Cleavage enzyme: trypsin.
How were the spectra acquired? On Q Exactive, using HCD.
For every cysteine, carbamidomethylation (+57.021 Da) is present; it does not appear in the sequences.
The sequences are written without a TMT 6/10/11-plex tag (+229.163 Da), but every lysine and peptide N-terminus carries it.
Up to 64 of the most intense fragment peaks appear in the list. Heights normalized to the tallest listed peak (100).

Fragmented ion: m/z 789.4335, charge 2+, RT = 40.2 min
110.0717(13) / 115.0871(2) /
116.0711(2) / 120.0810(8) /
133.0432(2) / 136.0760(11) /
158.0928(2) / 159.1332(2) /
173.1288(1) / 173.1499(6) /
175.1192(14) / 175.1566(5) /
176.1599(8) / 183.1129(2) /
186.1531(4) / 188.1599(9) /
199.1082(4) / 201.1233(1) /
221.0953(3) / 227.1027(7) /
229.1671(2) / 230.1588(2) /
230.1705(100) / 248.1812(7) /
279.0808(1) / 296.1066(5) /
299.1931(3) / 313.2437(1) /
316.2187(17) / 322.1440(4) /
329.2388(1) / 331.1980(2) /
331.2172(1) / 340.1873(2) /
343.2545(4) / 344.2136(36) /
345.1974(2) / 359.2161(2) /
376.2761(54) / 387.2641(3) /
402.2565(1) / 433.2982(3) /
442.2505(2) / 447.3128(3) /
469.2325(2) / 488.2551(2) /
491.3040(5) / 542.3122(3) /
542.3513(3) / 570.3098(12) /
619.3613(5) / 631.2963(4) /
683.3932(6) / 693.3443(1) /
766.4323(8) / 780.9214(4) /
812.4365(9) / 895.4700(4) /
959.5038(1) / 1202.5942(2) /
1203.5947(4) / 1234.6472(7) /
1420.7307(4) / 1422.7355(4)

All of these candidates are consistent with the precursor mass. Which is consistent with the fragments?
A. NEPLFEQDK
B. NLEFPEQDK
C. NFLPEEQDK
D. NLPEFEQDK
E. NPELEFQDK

The answer is NPELEFQDK, option E. b and y ions that find a matching peak: 10 for A, 7 for B, 7 for C, 9 for D and 12 for E.

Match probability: 99%
Peak labels: 120.0810 -> imm. F; 230.1705 -> whole tag; 316.2187 -> a1; 340.1873 -> internal PEL; 344.2136 -> b1; 376.2761 -> y1; 469.2325 -> internal PELE; 491.3040 -> y2; 542.3122 -> a3; 570.3098 -> b3; 619.3613 -> y3; 683.3932 -> b4; 766.4323 -> y4; 780.9214 -> parent-NH3²⁺; 812.4365 -> b5; 895.4700 -> y5; 959.5038 -> b6; 1202.5942 -> b8; 1234.6472 -> y8